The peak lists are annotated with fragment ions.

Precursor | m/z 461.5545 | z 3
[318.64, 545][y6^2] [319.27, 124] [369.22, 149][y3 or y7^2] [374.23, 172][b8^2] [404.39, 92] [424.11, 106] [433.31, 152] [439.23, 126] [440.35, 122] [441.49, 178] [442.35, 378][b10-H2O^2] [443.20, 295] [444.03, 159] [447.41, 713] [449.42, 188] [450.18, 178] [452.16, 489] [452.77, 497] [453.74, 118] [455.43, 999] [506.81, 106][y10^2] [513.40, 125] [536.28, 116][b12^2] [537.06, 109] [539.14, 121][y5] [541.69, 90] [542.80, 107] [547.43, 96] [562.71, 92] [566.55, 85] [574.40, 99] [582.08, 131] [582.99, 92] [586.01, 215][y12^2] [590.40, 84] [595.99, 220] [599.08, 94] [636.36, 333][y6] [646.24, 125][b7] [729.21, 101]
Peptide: PDSASGMTPGLGHR
Match probability: 0.90
Formula: C56H91N19O20S
Theoretical neutral mass: 1381.6408 Da
Mass error: +0.6 ppm
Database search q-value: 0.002
Peptide ends: one end was not made by the enzyme
Residues whose order the peaks leave open: P1-D2, S3-A4, S5-M7, G10-G12, H13-R14

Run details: Sample conditions: run type: standard; material: synthetic tryptic peptide pool. Instrument = Orbitrap Fusion ETD; fragmentation = CID. The fragment scans are low resolution (about ±0.5 m/z). Source: synthetic peptides.